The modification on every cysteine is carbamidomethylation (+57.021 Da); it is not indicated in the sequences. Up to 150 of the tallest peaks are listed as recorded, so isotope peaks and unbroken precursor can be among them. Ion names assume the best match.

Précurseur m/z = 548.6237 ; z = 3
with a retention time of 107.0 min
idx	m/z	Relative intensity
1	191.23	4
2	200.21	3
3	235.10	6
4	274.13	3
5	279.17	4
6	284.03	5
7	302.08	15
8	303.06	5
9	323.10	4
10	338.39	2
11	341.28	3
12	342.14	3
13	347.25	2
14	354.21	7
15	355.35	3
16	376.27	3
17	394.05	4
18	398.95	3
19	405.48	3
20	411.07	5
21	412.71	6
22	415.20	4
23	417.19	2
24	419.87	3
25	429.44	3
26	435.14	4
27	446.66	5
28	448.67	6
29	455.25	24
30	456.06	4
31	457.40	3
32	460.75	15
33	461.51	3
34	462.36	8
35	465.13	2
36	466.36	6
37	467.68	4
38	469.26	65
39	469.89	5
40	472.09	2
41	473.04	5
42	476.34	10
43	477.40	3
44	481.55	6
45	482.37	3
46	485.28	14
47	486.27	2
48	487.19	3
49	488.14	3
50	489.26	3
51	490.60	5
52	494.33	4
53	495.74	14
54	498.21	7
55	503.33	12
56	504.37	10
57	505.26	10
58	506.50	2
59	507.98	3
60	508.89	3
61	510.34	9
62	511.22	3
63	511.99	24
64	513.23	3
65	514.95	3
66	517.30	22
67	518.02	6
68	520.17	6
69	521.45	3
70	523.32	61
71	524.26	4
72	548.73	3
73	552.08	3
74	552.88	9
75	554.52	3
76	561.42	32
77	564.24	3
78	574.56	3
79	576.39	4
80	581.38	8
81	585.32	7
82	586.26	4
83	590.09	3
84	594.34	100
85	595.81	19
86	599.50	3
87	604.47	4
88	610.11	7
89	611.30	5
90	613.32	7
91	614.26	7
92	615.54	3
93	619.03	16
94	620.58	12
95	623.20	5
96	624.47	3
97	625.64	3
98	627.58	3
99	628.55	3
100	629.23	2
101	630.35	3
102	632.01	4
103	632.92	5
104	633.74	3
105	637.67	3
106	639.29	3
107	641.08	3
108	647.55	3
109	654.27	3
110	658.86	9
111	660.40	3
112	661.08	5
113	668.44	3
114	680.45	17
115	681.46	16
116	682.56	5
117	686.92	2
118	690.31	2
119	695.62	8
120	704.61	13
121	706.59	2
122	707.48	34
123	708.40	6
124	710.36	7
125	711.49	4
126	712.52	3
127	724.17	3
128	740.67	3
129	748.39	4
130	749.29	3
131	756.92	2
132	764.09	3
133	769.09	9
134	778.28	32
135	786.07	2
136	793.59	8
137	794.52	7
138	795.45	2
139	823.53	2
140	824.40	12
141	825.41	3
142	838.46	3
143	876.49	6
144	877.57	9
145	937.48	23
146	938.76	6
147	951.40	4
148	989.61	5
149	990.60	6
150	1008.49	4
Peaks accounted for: 466.36: y4; 523.32: y5; 594.34: y6; 707.48: y7; 510.34: y14+++; 498.21: b4; 710.36: b6; 824.40: b7; 937.48: b8; 469.26: b8++; 561.42: b10++; 704.61: b13++; 778.28: b14++; 769.09: b14-H2O++; 524.26: y5 isotope; 708.40: y7 isotope; 711.49: b6 isotope; 825.41: b7 isotope
Peptide matches:
1. DMHNLVNILAGKTFA (secure)
Modifications: none
Elemental formula: C73H118N20O21S
Intensity explained: 38%
Bond coverage: 10 of 14
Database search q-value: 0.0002
Source protein: ATP-dependent 6-phosphofructokinase (pfk1, O42938)
Precursor neutral mass: 1642.849 Da
Order not fixed by the main ion series: M2-N4, L5-V6, K12-T13

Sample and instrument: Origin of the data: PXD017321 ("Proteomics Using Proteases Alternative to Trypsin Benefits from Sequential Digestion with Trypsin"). The sample was taken from Schizosaccharomyces pombe OY26. Sample conditions: strain: oy26; material: whole cell lysate; extract: in-gel digest with AspN. Peptides were generated by digestion with Asp-N. Instrument = LTQ Orbitrap Elite; fragmentation = CID. Low-resolution MS/MS; allow 0.5 m/z on fragment masses.